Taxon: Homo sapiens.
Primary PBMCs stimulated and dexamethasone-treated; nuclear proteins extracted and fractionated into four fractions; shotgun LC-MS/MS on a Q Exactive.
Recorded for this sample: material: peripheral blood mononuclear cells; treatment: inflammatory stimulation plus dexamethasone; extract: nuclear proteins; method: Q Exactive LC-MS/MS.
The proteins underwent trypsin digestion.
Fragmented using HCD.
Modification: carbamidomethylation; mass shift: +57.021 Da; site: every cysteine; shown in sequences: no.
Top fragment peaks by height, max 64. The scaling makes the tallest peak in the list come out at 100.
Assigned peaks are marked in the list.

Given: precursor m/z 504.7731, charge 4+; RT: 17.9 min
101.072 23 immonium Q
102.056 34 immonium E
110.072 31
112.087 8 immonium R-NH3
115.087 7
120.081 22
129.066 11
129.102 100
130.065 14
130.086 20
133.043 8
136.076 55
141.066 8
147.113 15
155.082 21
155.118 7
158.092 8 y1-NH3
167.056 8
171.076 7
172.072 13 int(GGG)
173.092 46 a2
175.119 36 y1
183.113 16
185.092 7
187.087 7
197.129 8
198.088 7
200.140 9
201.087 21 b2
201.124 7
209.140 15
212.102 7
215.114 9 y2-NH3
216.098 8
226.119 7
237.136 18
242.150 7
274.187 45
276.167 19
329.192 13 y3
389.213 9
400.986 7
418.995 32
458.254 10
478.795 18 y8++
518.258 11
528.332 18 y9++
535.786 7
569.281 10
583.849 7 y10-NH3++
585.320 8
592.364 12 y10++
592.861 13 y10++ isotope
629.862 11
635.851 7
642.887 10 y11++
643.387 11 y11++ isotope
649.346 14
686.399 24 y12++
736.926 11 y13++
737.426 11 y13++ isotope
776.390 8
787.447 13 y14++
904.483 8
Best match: AEGGGATTSTQVMVIKRPGR
Assignment confidence: 99%
Alternative assignments: none
Modifications: none
Monoisotopic mass: 2015.0582 Da
Backbone bonds with an ion: 10 of 19